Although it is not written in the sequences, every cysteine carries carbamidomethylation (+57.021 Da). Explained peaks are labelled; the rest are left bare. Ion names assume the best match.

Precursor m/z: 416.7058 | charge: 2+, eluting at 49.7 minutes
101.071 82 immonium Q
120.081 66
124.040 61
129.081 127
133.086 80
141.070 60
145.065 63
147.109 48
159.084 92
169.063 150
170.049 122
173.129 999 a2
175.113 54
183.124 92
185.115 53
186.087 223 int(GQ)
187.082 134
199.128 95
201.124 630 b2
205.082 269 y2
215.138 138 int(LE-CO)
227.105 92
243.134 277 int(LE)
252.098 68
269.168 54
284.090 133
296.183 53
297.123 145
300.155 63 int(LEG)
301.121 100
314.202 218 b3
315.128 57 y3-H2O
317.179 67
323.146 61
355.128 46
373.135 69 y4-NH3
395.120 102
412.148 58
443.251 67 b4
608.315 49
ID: SLLEGQDA, 0.90
Formula: C34H57N9O15
Theoretical neutral mass: 831.3974 Da
Mass error: -0.4 ppm
Share of listed intensity explained: 57%
Bonds covered: 4 of 7
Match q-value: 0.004
Measured neutral mass: 831.397 Da
Cleavage: one end was not made by the enzyme
Order not shown by the fragments: S1-L2, G5-Q6, D7-A8

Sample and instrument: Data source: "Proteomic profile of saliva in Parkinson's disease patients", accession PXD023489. In terms of species, the sample is from Homo sapiens. Sample details: material: saliva. Protein cleavage by trypsin. Instrument | Q Exactive.